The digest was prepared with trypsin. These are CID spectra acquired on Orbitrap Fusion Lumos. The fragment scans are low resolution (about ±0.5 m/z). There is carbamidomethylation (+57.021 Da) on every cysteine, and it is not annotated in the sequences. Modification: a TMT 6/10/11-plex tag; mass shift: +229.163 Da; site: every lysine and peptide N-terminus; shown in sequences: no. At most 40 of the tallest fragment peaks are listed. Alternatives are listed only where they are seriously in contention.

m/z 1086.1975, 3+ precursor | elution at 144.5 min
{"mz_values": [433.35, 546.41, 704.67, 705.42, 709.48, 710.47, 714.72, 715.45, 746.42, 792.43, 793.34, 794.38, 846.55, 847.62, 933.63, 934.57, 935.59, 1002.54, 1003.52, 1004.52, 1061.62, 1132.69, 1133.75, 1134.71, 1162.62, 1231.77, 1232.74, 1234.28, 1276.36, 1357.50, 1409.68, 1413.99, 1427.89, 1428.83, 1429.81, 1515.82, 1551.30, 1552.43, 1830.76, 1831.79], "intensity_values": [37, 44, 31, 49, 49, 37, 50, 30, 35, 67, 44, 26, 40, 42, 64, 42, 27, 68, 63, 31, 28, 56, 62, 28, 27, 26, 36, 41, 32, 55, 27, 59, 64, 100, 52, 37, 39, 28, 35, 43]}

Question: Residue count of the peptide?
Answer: 24 residues.

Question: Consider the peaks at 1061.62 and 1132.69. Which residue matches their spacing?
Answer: The gap equals 71.07 and corresponds to alanine (A), which has a residue mass of 71.04.

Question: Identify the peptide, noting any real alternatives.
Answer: NQCCPICNMTFSSPVVAQSHYLGK (confident)

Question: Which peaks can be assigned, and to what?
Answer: 1002.54 -> b6 | 792.43 -> b4 | 933.63 -> y6 | 1427.89 -> y11 | 1132.69 -> y8 | 714.72 -> y11²⁺ | 709.48 -> y4 | 546.41 -> y3 | 793.34 -> b4 M+1 | 934.57 -> y6 M+1 | 846.55 -> y5 | 433.35 -> y2 | 1061.62 -> y7 | 1162.62 -> b7 or b18²⁺ | 1231.77 -> y9

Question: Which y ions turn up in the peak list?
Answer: y2, y3, y4, y5, y6, y7, y8, y9 and y11.

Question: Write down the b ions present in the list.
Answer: b4 and b6.

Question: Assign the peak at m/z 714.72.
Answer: m/z 714.72 is assigned as y11²⁺, that is, the last 11 residues (PVVAQSHYLGK), charge 2+.